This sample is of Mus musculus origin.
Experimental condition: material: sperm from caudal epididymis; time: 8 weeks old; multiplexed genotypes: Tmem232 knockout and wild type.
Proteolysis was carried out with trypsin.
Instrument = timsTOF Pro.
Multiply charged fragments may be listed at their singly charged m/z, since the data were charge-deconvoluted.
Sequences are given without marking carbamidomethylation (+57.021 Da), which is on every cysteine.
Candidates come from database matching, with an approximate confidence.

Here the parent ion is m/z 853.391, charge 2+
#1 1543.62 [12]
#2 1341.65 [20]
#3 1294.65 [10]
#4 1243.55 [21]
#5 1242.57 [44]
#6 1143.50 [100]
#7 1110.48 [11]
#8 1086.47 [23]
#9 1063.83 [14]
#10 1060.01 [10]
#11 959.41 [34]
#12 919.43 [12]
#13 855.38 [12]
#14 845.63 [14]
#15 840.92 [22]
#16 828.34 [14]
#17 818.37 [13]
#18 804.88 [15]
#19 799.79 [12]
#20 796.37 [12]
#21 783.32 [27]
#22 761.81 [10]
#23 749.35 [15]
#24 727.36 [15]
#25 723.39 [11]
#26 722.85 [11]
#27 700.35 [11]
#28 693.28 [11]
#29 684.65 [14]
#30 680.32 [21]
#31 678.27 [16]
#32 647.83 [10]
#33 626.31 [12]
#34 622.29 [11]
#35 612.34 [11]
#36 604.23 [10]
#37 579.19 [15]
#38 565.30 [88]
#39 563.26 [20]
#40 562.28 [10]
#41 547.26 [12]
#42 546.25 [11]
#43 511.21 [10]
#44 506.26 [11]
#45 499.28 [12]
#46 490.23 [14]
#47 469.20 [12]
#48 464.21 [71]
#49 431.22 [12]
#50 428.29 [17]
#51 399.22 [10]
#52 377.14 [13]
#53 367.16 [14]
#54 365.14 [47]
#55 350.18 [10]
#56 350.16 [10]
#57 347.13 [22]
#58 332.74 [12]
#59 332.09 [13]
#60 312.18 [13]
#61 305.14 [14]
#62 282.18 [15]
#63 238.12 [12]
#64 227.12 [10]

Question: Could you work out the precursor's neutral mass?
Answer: The expression (m/z − 1.00728) × 2 evaluates to 1704.767 Da.

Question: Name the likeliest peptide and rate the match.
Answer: NSYVVGQYDDPASYK - 0.99

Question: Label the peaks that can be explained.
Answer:
  347.13 b3-H2O
  365.14 b3
  464.21 b4
  546.25 b5-NH3
  565.30 y5
  680.32 y6
  796.37 y14++
  1086.47 y9
  1143.50 y10
  1242.57 y11
  1341.65 y12

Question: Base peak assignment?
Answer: That's y10 at m/z 1143.50, in other words the last 10 residues (GQYDDPASYK), charge 1+.

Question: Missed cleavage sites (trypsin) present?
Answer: No missed sites.

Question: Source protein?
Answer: Glucose-6-phosphate 1-dehydrogenase 2 (G6pd2, P97324), residues 105 to 119.

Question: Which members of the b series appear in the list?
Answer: b3 and b4.